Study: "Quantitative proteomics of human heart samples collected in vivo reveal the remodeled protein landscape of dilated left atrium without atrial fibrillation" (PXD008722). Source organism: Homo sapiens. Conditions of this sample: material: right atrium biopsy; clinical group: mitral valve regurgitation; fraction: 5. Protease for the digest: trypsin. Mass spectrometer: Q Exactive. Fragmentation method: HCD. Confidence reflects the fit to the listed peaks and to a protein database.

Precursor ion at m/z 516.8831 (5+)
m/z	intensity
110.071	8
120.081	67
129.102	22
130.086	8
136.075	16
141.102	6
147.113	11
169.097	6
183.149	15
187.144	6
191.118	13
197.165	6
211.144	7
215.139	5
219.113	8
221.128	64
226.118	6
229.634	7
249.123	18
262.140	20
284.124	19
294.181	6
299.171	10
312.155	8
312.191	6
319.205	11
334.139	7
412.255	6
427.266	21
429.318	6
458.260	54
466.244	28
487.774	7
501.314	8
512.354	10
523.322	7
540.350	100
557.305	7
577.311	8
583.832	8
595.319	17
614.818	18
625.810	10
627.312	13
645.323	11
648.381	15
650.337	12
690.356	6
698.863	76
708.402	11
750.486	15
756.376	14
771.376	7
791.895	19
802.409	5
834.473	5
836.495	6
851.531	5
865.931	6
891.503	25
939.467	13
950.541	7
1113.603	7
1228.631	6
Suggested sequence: KQGLLPLTFADPADYNKIHPVDK (near certain, 99%)
Chemical formula: C119H186N30O34; Organism: Homo sapiens; Precursor neutral mass: 2579.379 Da; Order taken from the database: K1-L4, P20-V21
Identified fragments:
mz,ion
110.071,imm. H
120.081,b2-H2O++
129.102,y1-H2O
130.086,y1-NH3
136.075,imm. Y
141.102,int. PA-CO
147.113,y1
169.097,int. PA
183.149,int. LP-CO
187.144,int. LT-CO
191.118,int. FA-CO
211.144,int. LP
215.139,int. LT
219.113,int. FA
221.128,int. TF-CO
229.634,y4++
249.123,int. TF
262.140,y2
284.124,int. ADP
294.181,int. PLT-H2O
299.171,int. QGL
312.155,int. PVD
312.191,int. PLT
319.205,b6++
334.139,int. FAD
412.255,int. QGLL
427.266,b4
458.260,y4
466.244,y12+++
512.354,a5
523.322,b5-NH3
540.350,b5
557.305,y9++
577.311,y5-H2O
583.832,b11-H2O++
595.319,y5
614.818,y10++
645.323,int. PLTFAD
650.337,y11++
690.356,y12-NH3++
698.863,y12++
708.402,y6
750.486,b7
756.376,y13++
791.895,y14++
836.495,y7
851.531,b8
950.541,y8
1113.603,y9
1228.631,y10